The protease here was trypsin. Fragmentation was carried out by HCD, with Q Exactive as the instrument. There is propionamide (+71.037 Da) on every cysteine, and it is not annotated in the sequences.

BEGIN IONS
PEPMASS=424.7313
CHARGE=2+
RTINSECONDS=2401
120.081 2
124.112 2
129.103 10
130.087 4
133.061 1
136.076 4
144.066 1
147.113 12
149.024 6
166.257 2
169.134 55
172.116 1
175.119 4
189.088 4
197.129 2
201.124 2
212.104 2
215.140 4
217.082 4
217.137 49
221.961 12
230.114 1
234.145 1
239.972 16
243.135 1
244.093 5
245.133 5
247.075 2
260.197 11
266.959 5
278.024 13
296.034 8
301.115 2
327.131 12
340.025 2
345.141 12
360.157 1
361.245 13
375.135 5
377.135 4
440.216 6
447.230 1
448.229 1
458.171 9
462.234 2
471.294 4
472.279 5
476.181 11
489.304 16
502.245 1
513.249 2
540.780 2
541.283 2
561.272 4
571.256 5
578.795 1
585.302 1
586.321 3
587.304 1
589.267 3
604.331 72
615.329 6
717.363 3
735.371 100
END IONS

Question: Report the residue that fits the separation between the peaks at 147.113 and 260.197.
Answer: The difference is 113.084, which corresponds to leucine or isoleucine (L/I), residue mass 113.084.

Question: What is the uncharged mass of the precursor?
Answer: Taking the proton mass 1.00728 off the m/z and then multiplying by 2 gives 847.448 Da.

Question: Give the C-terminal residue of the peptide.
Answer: Lysine [K].

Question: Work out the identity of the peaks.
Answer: 129.103 y_1-H2O; 130.087 y_1-NH3; 147.113 y_1; 197.129 int(TL-H2O); 212.104 int(QT-H2O); 215.140 int(TL); 217.137 a_2; 230.114 int(QT); 244.093 int(DQ); 245.133 b_2; 247.075 int(MD); 260.197 y_2; 327.131 int(DQT-H2O); 345.141 int(DQT); 360.157 b_3; 361.245 y_3; 375.135 int(MDQ); 471.294 y_4-H2O; 472.279 y_4-NH3; 476.181 int(MDQT); 489.304 y_4; 561.272 a_5; 571.256 b_5-H2O; 586.321 y_5-H2O; 587.304 y_5-NH3; 589.267 b_5; 604.331 y_5; 717.363 y_6-H2O; 735.371 y_6

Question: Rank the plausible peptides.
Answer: IMDQTLK
Reliability: 0.99

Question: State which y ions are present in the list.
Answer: y1, y2, y3, y4, y5 and y6.